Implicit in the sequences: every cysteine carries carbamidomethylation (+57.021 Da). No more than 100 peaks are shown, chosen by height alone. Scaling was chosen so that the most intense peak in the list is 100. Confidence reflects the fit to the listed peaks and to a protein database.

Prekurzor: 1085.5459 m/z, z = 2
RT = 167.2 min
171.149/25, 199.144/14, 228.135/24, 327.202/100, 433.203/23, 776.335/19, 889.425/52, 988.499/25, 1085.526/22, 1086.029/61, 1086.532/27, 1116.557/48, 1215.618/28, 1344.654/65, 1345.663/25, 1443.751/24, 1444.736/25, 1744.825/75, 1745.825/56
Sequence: VVQVGDEVEVQVLDIDEER
Confidence in the match: 99%
Lower-ranked matches: none close
Modified residues: none; Chemical formula: C92H152N24O36; Precursor mass error: -1.3 ppm; Bonds covered: 11 of 18; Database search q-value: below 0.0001; Species: Pseudomonas aeruginosa
Explained peaks: a2 (171.149), b2 (199.144), int. VQ (228.135), b3 (327.202), y3 (433.203), y6 (776.335), y7 (889.425), y8 (988.499), y9 (1116.557), y10 (1215.618), y11 (1344.654), y11 isotope (1345.663), y12 (1443.751), y15 (1744.825), y15 isotope (1745.825)

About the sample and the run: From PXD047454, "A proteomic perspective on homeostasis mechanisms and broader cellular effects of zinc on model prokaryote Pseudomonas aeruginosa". Species: Pseudomonas aeruginosa PAO1. Sample conditions: material: cells; medium: M9 minimal medium; time: 16 h (mid-log phase). Digestion: trypsin. The instrument used was Q Exactive.